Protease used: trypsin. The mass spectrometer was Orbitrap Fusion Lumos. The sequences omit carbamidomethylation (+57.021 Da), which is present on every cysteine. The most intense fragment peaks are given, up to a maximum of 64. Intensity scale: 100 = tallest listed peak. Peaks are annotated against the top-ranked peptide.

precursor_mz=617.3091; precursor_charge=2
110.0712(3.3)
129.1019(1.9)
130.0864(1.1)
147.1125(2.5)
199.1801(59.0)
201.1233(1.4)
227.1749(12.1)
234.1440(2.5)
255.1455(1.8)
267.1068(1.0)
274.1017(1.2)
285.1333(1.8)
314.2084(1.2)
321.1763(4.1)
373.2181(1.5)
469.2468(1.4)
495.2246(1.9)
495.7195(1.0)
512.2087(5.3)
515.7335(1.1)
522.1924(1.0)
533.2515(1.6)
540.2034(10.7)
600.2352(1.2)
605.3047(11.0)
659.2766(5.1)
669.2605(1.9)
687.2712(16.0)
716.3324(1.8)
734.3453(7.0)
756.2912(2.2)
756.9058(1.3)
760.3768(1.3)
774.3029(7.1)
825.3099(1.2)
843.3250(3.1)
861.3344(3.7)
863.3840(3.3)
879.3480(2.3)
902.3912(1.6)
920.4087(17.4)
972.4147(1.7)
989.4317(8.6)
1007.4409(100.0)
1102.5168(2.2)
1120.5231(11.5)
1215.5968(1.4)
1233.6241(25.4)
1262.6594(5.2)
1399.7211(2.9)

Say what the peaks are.
imm. H = 110.07, y1-18 = 129.10, y1-17 = 130.09, y1 = 147.11, a2 = 199.18, internal-IS = 201.12, b2 = 227.17, y2 = 234.14, internal-EH = 267.11, internal-SGE = 274.10, internal-HF = 285.13, b3 = 314.21, y3 = 321.18, y5 = 605.30, y6-18 = 716.33, y6 = 734.35, y7 = 863.38, y8-18 = 902.39, y8 = 920.41, y9-18 = 989.43, y9 = 1007.44, y10-18 = 1102.52, y10 = 1120.52

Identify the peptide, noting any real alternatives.
LISGEEHFSSK
Conf.: 0.99